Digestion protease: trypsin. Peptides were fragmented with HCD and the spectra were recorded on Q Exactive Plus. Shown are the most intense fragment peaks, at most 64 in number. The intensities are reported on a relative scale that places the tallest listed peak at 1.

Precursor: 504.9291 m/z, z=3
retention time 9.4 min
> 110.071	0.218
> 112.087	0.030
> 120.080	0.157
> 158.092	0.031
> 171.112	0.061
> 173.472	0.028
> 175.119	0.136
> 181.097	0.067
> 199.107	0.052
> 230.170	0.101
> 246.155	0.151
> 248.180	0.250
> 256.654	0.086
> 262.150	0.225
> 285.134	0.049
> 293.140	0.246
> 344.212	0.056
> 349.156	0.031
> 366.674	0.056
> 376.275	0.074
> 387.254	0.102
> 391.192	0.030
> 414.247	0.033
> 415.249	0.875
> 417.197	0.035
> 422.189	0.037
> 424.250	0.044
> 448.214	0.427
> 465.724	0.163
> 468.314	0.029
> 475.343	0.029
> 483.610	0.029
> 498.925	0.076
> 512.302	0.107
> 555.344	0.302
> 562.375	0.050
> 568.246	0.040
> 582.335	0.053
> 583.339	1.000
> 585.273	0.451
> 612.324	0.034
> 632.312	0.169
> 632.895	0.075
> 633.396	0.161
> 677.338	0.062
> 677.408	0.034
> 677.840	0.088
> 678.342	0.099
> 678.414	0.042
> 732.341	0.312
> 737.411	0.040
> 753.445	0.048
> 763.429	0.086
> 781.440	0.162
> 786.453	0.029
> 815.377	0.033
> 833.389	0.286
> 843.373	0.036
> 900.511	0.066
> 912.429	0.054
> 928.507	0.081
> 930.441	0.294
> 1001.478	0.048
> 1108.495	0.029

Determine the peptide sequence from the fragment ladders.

Since the precursor at m/z 504.9291 has charge 3+, its neutral mass is 1511.765 Da.

y-ion ladder, read starting at the C-terminus, from H2O plus a proton (19.018):
y1 175.119: +156.101 = R
y2 262.150: +87.031 = S
y3 391.192: +129.042 = E
y4 448.214: +57.022 = G
y5 585.273: +137.059 = H
y6 732.341: +147.068 = F
y7 833.389: +101.048 = T
y8 930.441: +97.052 = P
y9 1001.478: +71.037 = A
How far from the last y ion to MH+? 511.29 = an unresolved gap

b ions in order from the N-terminus, measured from a proton (1.007):
b(n) 344.212: +343.205 = possibly N, or G + G, after taking off the terminal +229.16
b(n) 415.249: +71.037 = A
b(n) 512.302: +97.053 = P
b(n) 583.339: +71.037 = A
b(n) 781.440: +198.101 = perhaps P + T (order unknown)
b(n) 928.507: +147.067 = F

The steps fix [343.205 Da]APAPTFHGESR, where a mass stands for residues that they leave open.

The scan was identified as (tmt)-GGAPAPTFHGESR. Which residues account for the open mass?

Gap 343.205 -> (tmt)-GG (343.206)
Peptide mass: 1511.768 Da (calculated).

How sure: 99%
Fragment assignments: 175.119: y1, 262.150: y2, 391.192: y3, 448.214: y4, 585.273: y5, 293.140: y5++, 732.341: y6, 366.674: y6++, 833.389: y7, 417.197: y7++, 930.441: y8, 465.724: y8++, 1001.478: y9, 344.212: b2, 415.249: b3, 512.302: b4, 583.339: b5, 781.440: b7, 928.507: b8, 158.092: y1-NH3, 568.246: y5-NH3, 815.377: y7-H2O, 912.429: y8-H2O, 763.429: b7-H2O, 387.254: a3, 555.344: a5, 753.445: a7, 900.511: a8, 498.925: p-H2O+++, 171.112: internal PT-CO, 181.097: internal PT-H2O, 199.107: internal PT, 285.134: internal FH, 110.071: imm H, 112.087: imm R-NH3, 120.080: imm F, 230.170: cleaved tag